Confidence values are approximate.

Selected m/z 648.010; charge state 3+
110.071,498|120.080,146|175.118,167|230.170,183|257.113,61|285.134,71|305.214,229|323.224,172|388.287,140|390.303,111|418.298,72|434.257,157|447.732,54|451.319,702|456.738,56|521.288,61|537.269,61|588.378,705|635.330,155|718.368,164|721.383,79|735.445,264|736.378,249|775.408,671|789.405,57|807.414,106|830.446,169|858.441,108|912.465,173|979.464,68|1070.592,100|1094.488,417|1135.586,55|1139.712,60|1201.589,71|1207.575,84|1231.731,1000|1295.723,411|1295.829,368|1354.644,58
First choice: [TMTpro]-ESNTAGN[Deamidated]DIFHK[TMTpro] [98%]
Chemical formula: C72[13C]14H134N18[15N]4O28 | Theoretical neutral mass: 1941.0089 Da | Matched intensity: 49% | Bond coverage: 10 of 11 | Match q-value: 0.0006 | Source protein: Chloride intracellular channel protein 3 (Clic3, Q9D7P7) | Position in protein: 101-112 | Residues whose order the peaks leave open: G6-N7
Peaks accounted for: 110.071 (Imm-H), 120.080 (Imm-F), 285.134 (int FH), 305.214 (cleaved tag), 434.257 (b1), 451.319 (y1), 521.288 (b2), 588.378 (y2), 635.330 (b3), 718.368 (b4-H2O), 735.445 (y3), 736.378 (b4), 789.405 (b5-H2O), 807.414 (b5), 979.464 (b7), 1094.488 (b8), 1207.575 (b9), 1354.644 (b10)

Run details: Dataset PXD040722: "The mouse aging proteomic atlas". The sample material stems from Mus musculus. Sample conditions: strain: C57BL/6J; genotype: wild type; mixed in run: ages 6, 15, 24 and 30 months. The protease used was trypsin. The experiment used Orbitrap Fusion Lumos as its mass spectrometer.